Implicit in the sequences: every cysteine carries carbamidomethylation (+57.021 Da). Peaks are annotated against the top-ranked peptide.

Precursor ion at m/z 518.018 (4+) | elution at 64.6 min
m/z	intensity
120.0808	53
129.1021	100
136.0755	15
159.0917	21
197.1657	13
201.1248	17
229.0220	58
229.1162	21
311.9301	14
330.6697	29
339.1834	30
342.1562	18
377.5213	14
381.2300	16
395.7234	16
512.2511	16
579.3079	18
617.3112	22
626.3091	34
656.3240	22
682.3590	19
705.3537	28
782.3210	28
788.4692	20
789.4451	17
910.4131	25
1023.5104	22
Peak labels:
120.08 imm F
159.09 imm W
342.16 y2
512.25 y8(2+)
617.31 y10-H2O(2+)
626.31 y10(2+)
705.35 b6
782.32 y6
910.41 y7
1023.51 y8
Putative IDs:
1) KDKDFAIDIIKSTHDHW [0.90]
PTMs: none | Formula: C94H141N25O28 | Bond coverage: 6 of 16 | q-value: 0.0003 | Source protein: Inorganic pyrophosphatase (PPA1, Q15181) | Residues the ladder does not order: K1-A6, D8-I9, S12-D15, H16-W17

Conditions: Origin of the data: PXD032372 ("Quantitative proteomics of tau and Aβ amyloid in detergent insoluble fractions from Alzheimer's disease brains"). Material from Homo sapiens was analysed. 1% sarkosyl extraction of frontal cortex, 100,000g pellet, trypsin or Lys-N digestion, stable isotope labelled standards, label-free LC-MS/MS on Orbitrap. Digestion protease: Lys-N. Which instrument and fragmentation? Orbitrap Eclipse and HCD.